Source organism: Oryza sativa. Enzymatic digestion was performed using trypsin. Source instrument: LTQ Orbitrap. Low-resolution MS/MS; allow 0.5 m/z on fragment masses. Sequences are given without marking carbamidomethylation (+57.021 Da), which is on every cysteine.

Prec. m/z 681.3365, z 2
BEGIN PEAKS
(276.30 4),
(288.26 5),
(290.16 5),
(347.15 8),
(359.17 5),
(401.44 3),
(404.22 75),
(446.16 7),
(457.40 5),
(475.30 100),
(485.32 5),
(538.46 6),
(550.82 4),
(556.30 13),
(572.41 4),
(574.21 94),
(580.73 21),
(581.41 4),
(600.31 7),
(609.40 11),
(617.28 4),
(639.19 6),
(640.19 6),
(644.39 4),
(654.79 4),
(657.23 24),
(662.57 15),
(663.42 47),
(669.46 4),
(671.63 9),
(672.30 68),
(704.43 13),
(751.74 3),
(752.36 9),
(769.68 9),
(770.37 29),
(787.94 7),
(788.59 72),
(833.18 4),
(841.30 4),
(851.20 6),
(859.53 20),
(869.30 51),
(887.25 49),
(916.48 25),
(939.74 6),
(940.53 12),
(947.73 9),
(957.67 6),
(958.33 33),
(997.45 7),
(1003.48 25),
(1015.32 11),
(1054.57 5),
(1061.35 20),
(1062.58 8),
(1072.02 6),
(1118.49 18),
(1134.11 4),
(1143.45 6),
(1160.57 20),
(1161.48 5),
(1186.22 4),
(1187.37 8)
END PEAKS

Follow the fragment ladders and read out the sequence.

Since the precursor at m/z 681.3365 has charge 2+, its neutral mass is 1360.658 Da.

Stepping through the y ions from the C-terminus, beginning from water plus a proton (19.018):
y2 290.16: +271.14 = a gap that fits D + R (order open)
y3 347.15: +56.99 = G
y4 404.22: +57.07 = G
y5 475.30: +71.08 = A
y? 788.59: +313.29 = a gap that this step does not resolve
y? 859.53: +70.94 = A
y? 916.48: +56.95 = G
y? 1003.48: +87.00 = S
y? 1118.49: +115.01 = D
Remaining mass between the last y ion and MH+: 243.18 = a gap that fits D + K/Q, or E + N, or G + W, or R + S (order open)

The b series is read from the N-terminus and starts from a proton (1.007):
b? 359.17: +358.16 = a gap that this step does not resolve
b? 446.16: +86.99 = S
b? 887.25: +441.09 = a gap that this step does not resolve
b? 958.33: +71.08 = A
b? 1015.32: +56.99 = G
b? 1187.37: +172.05 = a gap that fits A + T, or D + G (order open)
Difference between MH+ less water and the last b ion: 156.29 = R

The complement of y 290.16 lies 114.86 from b 1187.37: D

These singly charged ions give only part of the sequence: (243.18 Da)DSGA(313.29 Da)AGGDR.

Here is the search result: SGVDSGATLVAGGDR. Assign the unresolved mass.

243.18 Da is SGV, whose residues add up to 243.122.
313.29 Da is TLV, whose residues add up to 313.200.
The whole peptide comes to 1360.658 Da, against 1360.658 measured.

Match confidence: near certain
Assignments:
- 290.16: y2
- 347.15: y3
- 359.17: b4
- 404.22: y4
- 446.16: b5
- 475.30: y5
- 485.32: b6-H2O
- 556.30: b7-H2O or y6-H2O
- 574.21: y6 or b7
- 609.40: y13++
- 657.23: b8-H2O
- 669.46: y7-H2O
- 672.30: prec-H2O++
- 770.37: b9-H2O or y8-H2O
- 788.59: y8
- 841.30: y9-H2O
- 859.53: y9
- 869.30: b10-H2O
- 887.25: b10
- 916.48: y10
- 940.53: b11-H2O
- 958.33: b11
- 997.45: b12-H2O
- 1003.48: y11
- 1015.32: b12
- 1054.57: b13-H2O
- 1118.49: y12
- 1187.37: b14